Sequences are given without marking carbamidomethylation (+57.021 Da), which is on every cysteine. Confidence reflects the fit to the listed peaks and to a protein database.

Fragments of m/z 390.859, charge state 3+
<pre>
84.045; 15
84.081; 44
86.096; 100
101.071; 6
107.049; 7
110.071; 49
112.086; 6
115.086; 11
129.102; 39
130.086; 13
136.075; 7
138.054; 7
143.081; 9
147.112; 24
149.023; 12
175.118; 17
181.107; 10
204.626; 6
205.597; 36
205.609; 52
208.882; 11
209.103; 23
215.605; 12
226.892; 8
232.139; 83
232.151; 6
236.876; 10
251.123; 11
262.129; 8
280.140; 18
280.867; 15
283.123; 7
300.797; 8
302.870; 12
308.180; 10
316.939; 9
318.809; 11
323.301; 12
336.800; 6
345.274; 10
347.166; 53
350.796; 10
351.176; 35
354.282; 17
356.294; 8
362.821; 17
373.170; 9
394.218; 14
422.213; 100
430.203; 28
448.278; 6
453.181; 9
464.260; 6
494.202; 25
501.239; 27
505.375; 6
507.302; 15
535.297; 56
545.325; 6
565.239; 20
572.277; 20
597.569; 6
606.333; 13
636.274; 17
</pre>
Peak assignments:
* 175.118 = y1
* 232.139 = y2
* 347.166 = y3
* 494.202 = y4
* 565.239 = y5
* 283.123 = y5(2+)
* 636.274 = y6
* 209.103 = b2
* 280.140 = b3
* 351.176 = b4
* 422.213 = b5
* 535.297 = b6
* 606.333 = b7
* 430.203 = y4-64
* 501.239 = y5-64
* 251.123 = y5-64(2+)
* 572.277 = y6-64
* 262.129 = b3-18
* 181.107 = a2
* 394.218 = a5
* 507.302 = a6
* 115.086 = int AA-28
* 143.081 = int AA
* 86.096 = imm L/I
* 110.071 = imm H
* 112.086 = imm R-17
Possible identities: {"HAAAALAAM(+15.99)N(+0.98)GR": "99%"}
PTMs: oxidation on M9 and deamidation on N10 | Molecular formula: C47H79N17O16S | Monoisotopic mass: 1169.5611 Da | Source protein: Cytotoxic granule associated RNA binding protein TIA1 (Tia1, P52912) | Residues: 58-69 | Neutral mass: 1169.555 Da

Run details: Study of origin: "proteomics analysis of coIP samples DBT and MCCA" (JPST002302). The sample comes from Mus musculus. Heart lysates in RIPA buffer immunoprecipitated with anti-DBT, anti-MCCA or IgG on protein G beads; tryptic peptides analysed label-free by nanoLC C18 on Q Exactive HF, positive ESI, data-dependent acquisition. Sample details: genotype: wild type; treatment: anti-DBT antibody pull-down. Cleavage enzyme: trypsin. Ions fragmented via HCD.